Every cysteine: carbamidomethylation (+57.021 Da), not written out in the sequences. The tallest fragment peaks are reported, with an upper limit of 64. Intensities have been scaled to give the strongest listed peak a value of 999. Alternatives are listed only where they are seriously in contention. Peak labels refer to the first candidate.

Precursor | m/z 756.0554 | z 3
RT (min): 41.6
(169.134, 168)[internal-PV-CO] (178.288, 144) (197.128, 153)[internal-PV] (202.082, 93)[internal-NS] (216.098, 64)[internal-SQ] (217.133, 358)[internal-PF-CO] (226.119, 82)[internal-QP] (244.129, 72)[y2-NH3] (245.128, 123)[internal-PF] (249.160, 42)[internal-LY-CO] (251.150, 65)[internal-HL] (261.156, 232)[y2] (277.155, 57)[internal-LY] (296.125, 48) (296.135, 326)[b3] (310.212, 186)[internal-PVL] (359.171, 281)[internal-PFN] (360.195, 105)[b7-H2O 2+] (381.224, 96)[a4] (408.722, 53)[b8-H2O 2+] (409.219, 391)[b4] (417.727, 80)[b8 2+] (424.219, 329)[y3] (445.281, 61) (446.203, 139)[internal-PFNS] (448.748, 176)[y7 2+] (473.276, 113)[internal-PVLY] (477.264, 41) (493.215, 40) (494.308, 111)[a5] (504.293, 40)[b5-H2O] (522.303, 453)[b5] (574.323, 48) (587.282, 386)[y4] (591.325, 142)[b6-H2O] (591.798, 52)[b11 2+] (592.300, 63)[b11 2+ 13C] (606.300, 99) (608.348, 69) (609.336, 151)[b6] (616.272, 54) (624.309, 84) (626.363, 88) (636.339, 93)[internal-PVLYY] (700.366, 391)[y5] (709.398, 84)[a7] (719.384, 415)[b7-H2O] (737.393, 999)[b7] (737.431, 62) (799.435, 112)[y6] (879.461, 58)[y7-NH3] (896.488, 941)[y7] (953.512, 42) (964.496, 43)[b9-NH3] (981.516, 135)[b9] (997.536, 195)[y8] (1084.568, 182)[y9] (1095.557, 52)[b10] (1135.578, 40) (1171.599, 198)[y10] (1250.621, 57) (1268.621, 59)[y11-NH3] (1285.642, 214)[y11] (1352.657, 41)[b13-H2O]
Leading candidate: TGHLLSQPFNSSTPVLYYNK
P(correct): 0.99
Could also be: none close
Error: +0.6 ppm | Share of listed intensity explained: 91% | Backbone bonds with an ion: 16 of 19 | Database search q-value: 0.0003 | Organism: Escherichia coli

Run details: Sample source (organism): Escherichia coli. The peptides result from digestion with trypsin. Tandem mass spectra were obtained on Orbitrap Fusion Lumos.